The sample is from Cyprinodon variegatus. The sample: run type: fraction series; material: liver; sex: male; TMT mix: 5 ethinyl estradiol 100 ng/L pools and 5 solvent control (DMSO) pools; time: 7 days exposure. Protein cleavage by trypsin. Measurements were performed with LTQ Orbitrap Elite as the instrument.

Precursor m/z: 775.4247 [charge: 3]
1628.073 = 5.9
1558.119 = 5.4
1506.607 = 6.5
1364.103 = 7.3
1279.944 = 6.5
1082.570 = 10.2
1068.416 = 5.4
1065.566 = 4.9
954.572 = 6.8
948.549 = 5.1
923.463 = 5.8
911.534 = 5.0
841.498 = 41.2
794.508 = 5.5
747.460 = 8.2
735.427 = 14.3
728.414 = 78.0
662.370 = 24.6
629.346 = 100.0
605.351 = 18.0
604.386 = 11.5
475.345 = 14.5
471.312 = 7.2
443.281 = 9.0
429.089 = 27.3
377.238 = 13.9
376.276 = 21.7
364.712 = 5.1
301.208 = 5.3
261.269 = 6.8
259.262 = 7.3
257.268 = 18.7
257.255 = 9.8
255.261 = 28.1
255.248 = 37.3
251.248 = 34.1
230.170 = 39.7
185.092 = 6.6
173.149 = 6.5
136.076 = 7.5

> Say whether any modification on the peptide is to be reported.
Yes, record a TMT 6/10/11-plex tag on the N-terminus and a TMT 6/10/11-plex tag on K18.

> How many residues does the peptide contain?
The peptide is 18 residues long.

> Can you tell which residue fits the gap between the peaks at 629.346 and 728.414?
The match is valine (V): gap 99.068, residue mass 99.068.

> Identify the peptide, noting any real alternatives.
(+229.16)-AAAADVILSSNPSYMEVK(+229.16), firm, 99%

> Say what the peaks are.
  136.076 Imm-Y
  185.092 internal PS
  230.170 intact tag
  301.208 b(1)+
  376.276 y(1)+
  443.281 b(3)+
  475.345 y(2)+
  604.386 y(3)+
  629.346 b(5)+
  728.414 b(6)+
  735.427 y(4)+
  841.498 b(7)+
  1082.570 y(7)+